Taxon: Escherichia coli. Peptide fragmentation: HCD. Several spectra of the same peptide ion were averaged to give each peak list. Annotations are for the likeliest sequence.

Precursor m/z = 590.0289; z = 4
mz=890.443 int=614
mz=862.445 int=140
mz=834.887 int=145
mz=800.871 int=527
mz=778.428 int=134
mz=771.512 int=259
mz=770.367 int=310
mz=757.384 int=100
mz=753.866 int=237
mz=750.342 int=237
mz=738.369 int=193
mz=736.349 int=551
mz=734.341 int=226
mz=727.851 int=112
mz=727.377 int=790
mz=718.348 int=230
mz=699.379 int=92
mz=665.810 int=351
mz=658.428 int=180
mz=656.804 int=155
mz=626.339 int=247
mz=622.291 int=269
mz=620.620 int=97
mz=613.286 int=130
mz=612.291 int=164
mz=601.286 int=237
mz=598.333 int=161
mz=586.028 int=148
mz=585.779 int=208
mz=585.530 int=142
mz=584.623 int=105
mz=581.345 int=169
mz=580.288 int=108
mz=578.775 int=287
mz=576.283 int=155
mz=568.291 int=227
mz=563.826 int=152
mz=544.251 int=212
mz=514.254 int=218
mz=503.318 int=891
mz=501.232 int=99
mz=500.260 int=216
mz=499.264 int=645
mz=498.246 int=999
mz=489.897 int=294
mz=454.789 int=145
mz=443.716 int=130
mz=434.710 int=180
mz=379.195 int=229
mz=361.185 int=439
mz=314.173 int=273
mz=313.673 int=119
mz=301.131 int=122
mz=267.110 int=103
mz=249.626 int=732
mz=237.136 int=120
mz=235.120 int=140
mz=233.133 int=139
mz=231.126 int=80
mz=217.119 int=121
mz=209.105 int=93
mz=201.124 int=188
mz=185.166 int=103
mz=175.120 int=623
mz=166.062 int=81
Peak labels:
175.120 → y1 +R
361.185 → y3 +AD
498.246 → y4 +H
249.626 → y4++
626.339 → y5 +K
313.673 → y5++
757.384 → y6 +M
379.195 → y6++
443.716 → y7++ +E
501.232 → y8++ +D
601.286 → y10++ +SI
665.810 → y11++ +E
734.341 → y12++ +H
489.897 → y12+++
544.251 → y13+++ +Y
499.264 → b4
598.333 → b5 +V
727.377 → b6 +E
890.443 → b7 +Y
514.254 → b8++ +H
578.775 → b9++ +E
622.291 → b10++ +S
736.349 → b12++ +ID
800.871 → b13++ +E
434.710 → y7-H2O++
656.804 → y11-H2O++
613.286 → b10-H2O++
699.379 → a6
862.445 → a7
585.530 → parent-H2O++++
585.779 → parent-NH3++++
201.124 → internal-SI
209.105 → internal-HA
267.110 → internal-HE
301.131 → internal-YH
500.260 → b4 iso1
586.028 → parent-NH3++++ iso1
Putative peptide: RLNDVEYHESIDEMKHADR
Probability: 99%
Modifications: none
Molecular formula: C98H153N31O35S
Monoisotopic mass: 2356.0866 Da
Bond coverage: 14 of 18
Organism: Escherichia coli